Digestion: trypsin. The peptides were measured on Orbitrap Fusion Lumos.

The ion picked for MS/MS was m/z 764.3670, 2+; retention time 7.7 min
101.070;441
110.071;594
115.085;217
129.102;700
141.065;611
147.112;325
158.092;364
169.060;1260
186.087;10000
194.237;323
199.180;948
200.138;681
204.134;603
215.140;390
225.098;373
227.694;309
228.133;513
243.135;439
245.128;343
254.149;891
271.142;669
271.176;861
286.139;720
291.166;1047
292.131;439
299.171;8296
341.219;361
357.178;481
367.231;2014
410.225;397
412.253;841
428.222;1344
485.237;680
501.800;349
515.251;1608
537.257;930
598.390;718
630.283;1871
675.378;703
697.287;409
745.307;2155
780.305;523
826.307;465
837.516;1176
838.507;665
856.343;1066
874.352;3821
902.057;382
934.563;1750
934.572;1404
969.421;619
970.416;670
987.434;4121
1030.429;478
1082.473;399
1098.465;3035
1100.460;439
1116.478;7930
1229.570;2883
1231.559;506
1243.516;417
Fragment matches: y1 147.112; y2 204.134; y3 291.166; y4 428.222; y5 515.251; y6 630.283; y7 745.307; y8 874.352; y9 987.434; y10 1116.478; y11 1229.570; b2 186.087; b3 299.171; b4 412.253; y1-H2O 129.102; y8-H2O 856.343; y9-H2O 969.421; y9-NH3 970.416; y10-H2O 1098.465; b2-NH3 169.060; a2 158.092; a3 271.176; NL-CO internal 200.138; IE-CO internal 215.140; SH internal 225.098; NL internal 228.133; IE internal 243.135; NLI internal 341.219; immonium H 110.071
ID: ANLIELEDDSHSGK
Conf.: 0.99
Also possible: none close
Mods: none | Monoisotopic mass: 1526.7213 Da | Matched intensity: 73% | Observed mass: 1526.719 Da | Order not shown by the fragments: A1-N2